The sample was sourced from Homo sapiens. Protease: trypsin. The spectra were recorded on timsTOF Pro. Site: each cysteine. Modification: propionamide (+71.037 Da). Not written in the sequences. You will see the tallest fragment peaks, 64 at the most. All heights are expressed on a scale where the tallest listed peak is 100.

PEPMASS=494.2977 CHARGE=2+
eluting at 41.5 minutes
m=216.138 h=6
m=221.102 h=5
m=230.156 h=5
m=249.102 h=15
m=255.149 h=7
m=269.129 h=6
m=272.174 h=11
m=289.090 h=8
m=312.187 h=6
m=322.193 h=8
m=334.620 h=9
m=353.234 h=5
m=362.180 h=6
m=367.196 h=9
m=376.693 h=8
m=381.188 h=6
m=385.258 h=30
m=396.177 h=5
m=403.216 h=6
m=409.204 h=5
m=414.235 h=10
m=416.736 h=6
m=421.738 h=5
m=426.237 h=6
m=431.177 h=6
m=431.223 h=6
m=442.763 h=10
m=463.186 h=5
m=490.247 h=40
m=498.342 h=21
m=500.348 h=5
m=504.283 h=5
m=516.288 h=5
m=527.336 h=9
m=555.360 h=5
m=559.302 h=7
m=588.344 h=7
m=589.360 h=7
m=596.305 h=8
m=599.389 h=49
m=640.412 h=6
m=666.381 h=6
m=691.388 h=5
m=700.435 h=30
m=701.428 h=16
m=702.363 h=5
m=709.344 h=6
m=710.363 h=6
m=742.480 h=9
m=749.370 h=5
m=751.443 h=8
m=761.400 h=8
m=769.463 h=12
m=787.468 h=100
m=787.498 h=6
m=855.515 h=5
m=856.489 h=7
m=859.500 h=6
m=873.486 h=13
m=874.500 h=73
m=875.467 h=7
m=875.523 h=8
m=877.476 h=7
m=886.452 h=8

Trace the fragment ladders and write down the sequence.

With a charge of 2+, the precursor at m/z 494.2977 amounts to 986.581 Da as a neutral molecule.

y series, C-terminal end first, starting from the mass of water plus a proton (19.018):
y2 272.174: +253.156 = a gap, perhaps P + R
y3 385.258: +113.084 = L/I
y4 498.342: +113.084 = L/I
y5 599.389: +101.047 = T
y6 700.435: +101.046 = T
y7 787.468: +87.033 = S
y8 874.500: +87.032 = S
Mass difference, last y ion to MH+: 113.09 = L/I

Together the steps give LSSTTLL<253.156>, with each open stretch written as its mass. I and L are not distinguished.

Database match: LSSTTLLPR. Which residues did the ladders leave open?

PR weighs 253.154, for the gap of 253.156.
Its calculated mass is 986.576 Da, and the precursor gives 986.581.

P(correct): 99%
Peak labels:
255.149: y(2)-NH3
272.174: y(2)
385.258: y(3)
403.216: internal STTL
490.247: b(5)
498.342: y(4)
599.389: y(5)
700.435: y(6)
769.463: y(7)-H2O
787.468: y(7)
856.489: y(8)-H2O
874.500: y(8)